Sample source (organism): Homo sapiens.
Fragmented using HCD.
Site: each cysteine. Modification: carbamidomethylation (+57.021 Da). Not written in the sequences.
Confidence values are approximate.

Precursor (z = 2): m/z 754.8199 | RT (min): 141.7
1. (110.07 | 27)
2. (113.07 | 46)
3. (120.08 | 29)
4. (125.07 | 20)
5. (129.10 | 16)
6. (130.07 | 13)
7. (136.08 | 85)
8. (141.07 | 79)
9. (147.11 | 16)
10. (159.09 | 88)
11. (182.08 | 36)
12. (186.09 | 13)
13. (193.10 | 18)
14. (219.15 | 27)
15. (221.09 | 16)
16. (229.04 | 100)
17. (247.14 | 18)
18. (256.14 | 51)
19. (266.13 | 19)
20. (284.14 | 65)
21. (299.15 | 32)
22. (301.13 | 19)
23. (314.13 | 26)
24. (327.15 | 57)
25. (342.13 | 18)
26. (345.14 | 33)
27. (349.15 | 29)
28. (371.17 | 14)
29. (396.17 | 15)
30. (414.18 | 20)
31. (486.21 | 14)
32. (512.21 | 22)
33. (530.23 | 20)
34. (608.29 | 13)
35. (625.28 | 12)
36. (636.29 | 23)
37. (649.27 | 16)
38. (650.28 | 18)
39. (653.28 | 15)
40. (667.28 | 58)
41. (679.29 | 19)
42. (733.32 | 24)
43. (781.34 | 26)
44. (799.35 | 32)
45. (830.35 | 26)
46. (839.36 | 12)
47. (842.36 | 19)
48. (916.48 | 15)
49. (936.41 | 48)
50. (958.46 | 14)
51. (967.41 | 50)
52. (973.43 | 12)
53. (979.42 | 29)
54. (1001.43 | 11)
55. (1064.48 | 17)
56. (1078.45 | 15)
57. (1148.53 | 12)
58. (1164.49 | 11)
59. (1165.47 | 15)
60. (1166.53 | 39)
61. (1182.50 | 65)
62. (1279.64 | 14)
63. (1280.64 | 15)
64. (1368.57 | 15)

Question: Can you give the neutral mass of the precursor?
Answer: 1507.625 Da, the result of (m/z minus 1.00728) times 2.

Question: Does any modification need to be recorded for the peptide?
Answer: Affirmative: carbamylation on the N-terminus.

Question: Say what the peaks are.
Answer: 182.08 = y1 +Y; 345.14 = y2 +Y; 530.23 = y4 +QG; 667.28 = y5 +H; 830.35 = y6 +Y; 967.41 = y7 +H; 1182.50 = y9 +SQ; 1368.57 = y10 +W; 141.07 = b1 +[Carbamyl]-P; 327.15 = b2 +W; 414.18 = b3 +S; 679.29 = b5 +QH; 842.36 = b6 +Y; 979.42 = b7 +H; 1164.49 = b9 +QG; 512.21 = y4-H2O; 1078.45 = y8-NH3; 1165.47 = y9-NH3; 396.17 = b3-H2O; 113.07 = a1; 299.15 = a2; 186.09 = internal-QG; 193.10 = internal-GY-CO; 221.09 = internal-GY; 266.13 = internal-QH; 301.13 = internal-HY; 349.15 = internal-QGY; 486.21 = internal-YHQG; 110.07 = imm(H); 136.08 = imm(Y); 159.09 = imm(W)

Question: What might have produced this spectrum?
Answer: [Carbamyl]-PWSQHYHQGYY
Confidence: 99%